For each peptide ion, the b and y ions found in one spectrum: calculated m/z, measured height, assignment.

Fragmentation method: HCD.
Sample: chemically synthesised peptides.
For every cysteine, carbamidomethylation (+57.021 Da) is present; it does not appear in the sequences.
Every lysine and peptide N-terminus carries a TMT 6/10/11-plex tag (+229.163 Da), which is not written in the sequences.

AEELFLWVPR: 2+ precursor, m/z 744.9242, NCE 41
175.12 330 y1
272.17 509 y2
301.21 190 b1
371.24 80 y3
430.25 200 b2
557.32 100 y4
559.29 509 b3
670.40 80 y5
672.38 689 b4
817.47 80 y6
819.45 999 b5
930.56 150 y7
932.53 589 b6
1059.60 90 y8
1118.61 50 b7
1188.64 70 y9
1217.68 10 b8

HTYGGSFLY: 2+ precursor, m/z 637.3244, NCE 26
182.08 110 y1
295.17 220 y2
367.23 30 b1
373.20 70 b5^2
416.71 569 b6^2
442.23 20 y3
468.28 40 b2
490.25 509 b7^2
546.79 200 b8^2
631.34 80 b3
643.31 10 y6
688.36 40 b4
745.38 100 b5
832.42 509 b6
979.48 999 b7
1092.57 210 b8

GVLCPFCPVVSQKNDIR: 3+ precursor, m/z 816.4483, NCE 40
175.12 390 y1
287.19 230 b1
288.20 999 y2
386.26 519 b2
403.23 30 y3
499.34 599 b3
517.27 40 y4
594.85 20 y8^2
659.37 939 b4
692.91 80 y10^2
756.43 50 b5
772.92 40 y11^2
846.46 20 y12^2
874.53 40 y5
894.99 40 y13^2
903.50 190 b6
1063.53 120 b7
1080.57 70 b15^2
1081.08 40 y16^2
1089.62 180 y7
1188.69 120 y8
1259.65 40 b9
1287.76 50 y9
1358.72 20 b10
1384.81 270 y10
1544.84 60 y11

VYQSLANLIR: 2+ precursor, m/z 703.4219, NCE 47
175.12 999 y1
288.20 130 y2
329.24 679 b1
401.29 90 y3
492.30 390 b2
515.33 70 y4
586.37 90 y5
620.36 509 b3
699.45 70 y6
707.39 769 b4
786.48 120 y7
820.48 290 b5
891.51 250 b6
914.54 70 y8
1005.56 170 b7
1077.61 120 y9
1118.64 10 b8